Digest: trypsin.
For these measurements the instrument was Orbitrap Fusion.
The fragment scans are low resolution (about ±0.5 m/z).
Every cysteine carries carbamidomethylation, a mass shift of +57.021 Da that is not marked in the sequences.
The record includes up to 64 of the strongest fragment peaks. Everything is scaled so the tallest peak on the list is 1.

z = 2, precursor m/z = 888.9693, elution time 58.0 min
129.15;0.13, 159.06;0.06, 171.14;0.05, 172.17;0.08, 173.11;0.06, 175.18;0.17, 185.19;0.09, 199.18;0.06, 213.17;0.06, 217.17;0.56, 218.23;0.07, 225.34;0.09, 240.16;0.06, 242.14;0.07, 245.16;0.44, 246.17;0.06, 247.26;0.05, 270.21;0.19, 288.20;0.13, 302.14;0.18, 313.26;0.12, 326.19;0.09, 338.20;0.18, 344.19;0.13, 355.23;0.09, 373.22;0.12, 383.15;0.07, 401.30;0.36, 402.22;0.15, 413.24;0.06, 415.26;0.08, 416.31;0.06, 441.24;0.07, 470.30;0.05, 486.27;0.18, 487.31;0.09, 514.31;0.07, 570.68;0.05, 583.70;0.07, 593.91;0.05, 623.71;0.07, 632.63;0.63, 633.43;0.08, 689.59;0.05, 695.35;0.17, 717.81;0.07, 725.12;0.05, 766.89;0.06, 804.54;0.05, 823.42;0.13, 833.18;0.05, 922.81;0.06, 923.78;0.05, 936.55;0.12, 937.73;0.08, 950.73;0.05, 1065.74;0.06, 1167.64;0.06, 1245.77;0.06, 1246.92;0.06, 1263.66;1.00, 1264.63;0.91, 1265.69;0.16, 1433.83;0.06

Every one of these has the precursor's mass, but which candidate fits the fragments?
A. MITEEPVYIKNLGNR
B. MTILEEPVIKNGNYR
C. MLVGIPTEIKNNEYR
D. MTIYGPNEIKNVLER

Choose C, MLVGIPTEIKNNEYR. Looking at matched b and y ions, we get 4 for A, 5 for B, 16 for C and 2 for D.

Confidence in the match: 99%
Ions assigned: y1 = 175.18, a2 = 217.17, b2 = 245.16, b3-H2O = 326.19, y2 = 338.20, b3 = 344.19, a4 = 373.22, b4-H2O = 383.15, b4 = 401.30, a5 = 486.27, b5 = 514.31, y10^2+ = 632.63, y5 = 695.35, y13^2+ = 766.89, y6 = 823.42, y7 = 936.55, y7 M+1 = 937.73, y10-H2O = 1245.77, y10 = 1263.66, y10 M+1 = 1264.63, y12 = 1433.83